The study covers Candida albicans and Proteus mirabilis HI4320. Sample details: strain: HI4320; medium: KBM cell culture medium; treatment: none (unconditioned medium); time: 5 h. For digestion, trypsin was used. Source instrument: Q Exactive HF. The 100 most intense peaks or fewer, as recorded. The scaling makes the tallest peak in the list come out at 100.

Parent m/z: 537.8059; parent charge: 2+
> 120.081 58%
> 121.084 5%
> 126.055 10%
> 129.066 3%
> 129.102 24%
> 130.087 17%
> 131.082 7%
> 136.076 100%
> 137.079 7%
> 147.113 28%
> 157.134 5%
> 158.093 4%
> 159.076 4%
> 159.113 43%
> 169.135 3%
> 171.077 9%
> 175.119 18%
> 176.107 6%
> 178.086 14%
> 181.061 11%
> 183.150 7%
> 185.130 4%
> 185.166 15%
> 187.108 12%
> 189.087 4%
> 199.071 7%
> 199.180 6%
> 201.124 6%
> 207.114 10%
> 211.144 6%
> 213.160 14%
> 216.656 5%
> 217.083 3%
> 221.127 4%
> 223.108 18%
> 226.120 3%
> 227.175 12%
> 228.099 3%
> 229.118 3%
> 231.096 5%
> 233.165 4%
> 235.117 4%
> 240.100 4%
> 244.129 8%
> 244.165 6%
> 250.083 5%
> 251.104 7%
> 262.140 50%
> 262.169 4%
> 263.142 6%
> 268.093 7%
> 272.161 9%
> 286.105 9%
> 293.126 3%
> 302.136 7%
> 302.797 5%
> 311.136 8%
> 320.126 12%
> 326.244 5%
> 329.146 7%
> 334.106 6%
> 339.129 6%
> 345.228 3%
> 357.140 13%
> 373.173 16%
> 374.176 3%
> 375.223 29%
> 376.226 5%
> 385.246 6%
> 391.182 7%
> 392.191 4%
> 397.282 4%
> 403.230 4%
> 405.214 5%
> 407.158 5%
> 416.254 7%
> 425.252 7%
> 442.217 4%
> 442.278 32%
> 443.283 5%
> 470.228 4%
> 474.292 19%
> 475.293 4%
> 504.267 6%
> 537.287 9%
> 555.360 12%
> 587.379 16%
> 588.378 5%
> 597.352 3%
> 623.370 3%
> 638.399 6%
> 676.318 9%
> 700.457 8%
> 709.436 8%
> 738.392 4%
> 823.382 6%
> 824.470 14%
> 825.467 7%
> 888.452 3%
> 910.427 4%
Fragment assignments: 129.102 -> y1-H2O+ | 130.087 -> y1-NH3+ | 147.113 -> y1+ | 189.087 -> a2+ | 199.071 -> b2-H2O+ | 217.083 -> b2+ | 244.129 -> y2-H2O+ | 262.140 -> y2+ | 263.142 -> y2+ 13C | 272.161 -> internal SAI | 286.105 -> b3-H2O+ | 326.244 -> internal IIV | 357.140 -> b4-H2O+ | 375.223 -> y3+ | 376.226 -> y3+ 13C | 385.246 -> internal SAII | 397.282 -> internal AIIV | 470.228 -> b5-H2O+ | 474.292 -> y4+ | 475.293 -> y4+ 13C | 587.379 -> y5+ | 588.378 -> y5+ 13C | 700.457 -> y6+
Best match: ESSAIIVLDK - 0.99
Modifications: none; Backbone bonds with an ion: 7 of 9; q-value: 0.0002; From protein: Exported protein (PMI3386, B4F287)
Likely interfering peptide: SVDAM[+15.9949]IPIGR [z=2] - 175.119 -> y1+ | 187.108 -> b2+ | 302.136 -> b3+ | 373.173 -> b4+ | 442.278 -> y4+ | 555.360 -> y5+